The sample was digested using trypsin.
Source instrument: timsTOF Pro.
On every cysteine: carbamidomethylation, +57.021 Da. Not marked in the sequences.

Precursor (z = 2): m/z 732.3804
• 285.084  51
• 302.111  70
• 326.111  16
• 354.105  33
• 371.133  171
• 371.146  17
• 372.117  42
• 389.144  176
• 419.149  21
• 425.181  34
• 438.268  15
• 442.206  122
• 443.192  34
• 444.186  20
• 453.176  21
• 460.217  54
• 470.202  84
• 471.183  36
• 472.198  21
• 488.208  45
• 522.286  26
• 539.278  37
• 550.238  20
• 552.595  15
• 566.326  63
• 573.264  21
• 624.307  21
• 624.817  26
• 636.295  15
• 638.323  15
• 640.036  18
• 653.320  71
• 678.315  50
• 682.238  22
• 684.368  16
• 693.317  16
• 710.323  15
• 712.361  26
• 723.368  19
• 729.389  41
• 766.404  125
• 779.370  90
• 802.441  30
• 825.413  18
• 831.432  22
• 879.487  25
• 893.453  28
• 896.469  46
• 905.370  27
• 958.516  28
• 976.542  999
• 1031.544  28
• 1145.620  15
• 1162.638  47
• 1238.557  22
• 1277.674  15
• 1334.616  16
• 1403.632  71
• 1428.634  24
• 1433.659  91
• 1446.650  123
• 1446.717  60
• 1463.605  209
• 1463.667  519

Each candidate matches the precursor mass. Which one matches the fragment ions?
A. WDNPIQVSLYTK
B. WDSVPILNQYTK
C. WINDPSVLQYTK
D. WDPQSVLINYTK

Answer B: WDSVPILNQYTK. b and y ions with a match: 3 for A, 10 for B, 2 for C and 3 for D.

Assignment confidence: near certain
Fragment annotation:
  539.278 y4
  653.320 y5
  766.404 y6
  879.487 y7
  976.542 y8
  1162.638 y10
  1277.674 y11
  302.111 b2
  389.144 b3
  488.208 b4
  636.295 y5-NH3
  1145.620 y10-NH3
  371.133 b3-H2O
  470.202 b4-H2O
  460.217 a4
  723.368 precursor-H2O++
  438.268 internal-PILN
  566.326 internal-PILNQ
  729.389 internal-PILNQY